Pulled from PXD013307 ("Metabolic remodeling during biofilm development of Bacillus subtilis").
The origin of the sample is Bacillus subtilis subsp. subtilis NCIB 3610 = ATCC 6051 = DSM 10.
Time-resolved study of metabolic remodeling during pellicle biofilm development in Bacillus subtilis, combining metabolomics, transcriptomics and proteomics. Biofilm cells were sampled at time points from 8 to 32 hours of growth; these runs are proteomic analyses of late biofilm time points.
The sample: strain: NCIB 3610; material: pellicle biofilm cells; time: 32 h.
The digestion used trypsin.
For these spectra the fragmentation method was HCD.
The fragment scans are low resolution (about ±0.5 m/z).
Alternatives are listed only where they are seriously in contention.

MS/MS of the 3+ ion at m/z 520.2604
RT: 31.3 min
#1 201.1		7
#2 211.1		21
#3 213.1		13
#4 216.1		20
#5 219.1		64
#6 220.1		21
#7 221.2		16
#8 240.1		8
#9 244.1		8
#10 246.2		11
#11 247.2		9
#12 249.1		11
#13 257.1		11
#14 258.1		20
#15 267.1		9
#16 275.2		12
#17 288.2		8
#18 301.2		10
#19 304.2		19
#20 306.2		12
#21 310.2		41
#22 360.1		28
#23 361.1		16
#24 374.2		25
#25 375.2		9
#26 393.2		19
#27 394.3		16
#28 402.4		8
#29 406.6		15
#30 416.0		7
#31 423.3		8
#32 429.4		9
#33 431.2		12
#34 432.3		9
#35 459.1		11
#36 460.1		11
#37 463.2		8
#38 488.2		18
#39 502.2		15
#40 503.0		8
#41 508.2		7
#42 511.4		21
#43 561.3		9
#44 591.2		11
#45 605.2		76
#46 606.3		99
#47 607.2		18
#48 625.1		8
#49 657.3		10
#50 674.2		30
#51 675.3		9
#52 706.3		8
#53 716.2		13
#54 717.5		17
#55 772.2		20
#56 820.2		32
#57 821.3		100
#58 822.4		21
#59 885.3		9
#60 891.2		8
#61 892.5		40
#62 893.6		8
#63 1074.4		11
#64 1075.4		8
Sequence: FTEHQEIWNVQK (possible) or FTEHQELWNVQK (possible)
Peak identities, assuming the first: y2 +QK 275.2 | y3 +V 374.2 | y4 +N 488.2 | y5 +W 674.2 | y7²⁺ +EI 459.1 | y9²⁺ +HQ 591.2 | y11²⁺ +TE 706.3 | b2 +FT 249.1 | b6 772.2 | b7 +I 885.3 | y2-H2O 257.1 | y5-NH3 657.3 | b3-H2O 360.1 | b5-H2O 625.1 | b4²⁺ or y2-NH3 258.1 | y3+i 375.2 | y5+i 675.3